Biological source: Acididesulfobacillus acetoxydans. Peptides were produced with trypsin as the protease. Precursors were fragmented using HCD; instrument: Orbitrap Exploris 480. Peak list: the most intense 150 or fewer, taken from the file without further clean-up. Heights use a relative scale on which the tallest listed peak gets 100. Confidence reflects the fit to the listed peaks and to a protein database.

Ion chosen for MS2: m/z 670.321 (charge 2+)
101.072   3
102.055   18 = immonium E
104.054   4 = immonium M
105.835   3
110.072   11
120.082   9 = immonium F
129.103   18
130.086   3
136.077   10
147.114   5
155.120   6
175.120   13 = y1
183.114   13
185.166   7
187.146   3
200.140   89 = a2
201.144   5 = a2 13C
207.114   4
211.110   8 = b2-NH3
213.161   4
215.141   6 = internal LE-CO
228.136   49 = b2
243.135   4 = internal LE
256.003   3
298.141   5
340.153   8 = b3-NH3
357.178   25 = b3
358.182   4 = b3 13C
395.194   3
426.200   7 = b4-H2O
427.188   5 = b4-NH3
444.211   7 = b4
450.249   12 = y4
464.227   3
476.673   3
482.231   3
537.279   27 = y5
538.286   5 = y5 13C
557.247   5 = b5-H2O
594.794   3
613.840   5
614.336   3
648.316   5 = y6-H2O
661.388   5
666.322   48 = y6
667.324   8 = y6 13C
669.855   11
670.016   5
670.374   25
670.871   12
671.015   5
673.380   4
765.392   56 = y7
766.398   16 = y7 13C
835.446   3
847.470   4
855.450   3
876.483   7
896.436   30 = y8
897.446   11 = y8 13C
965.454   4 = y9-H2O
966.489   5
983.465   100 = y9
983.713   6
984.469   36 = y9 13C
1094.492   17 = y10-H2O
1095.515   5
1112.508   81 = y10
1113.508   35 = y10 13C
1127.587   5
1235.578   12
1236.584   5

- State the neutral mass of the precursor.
  1338.627 Da, i.e. (m/z − 1.00728) × 2.

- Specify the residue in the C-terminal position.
  The residue is arginine (R).

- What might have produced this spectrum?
  NLESMVESGAFR (confident)

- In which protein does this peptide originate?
  RNA polymerase sigma factor 54 interaction domain protein (DEACI_0392, A0A8S0Y1P5), residues 320 to 331.

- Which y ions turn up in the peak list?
  y1, y4, y5, y6, y7, y8, y9 and y10.

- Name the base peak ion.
  Ion: y9. m/z: 983.465. Corresponds to the last 9 residues (SMVESGAFR), charge 1+.

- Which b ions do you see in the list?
  b2, b3 and b4.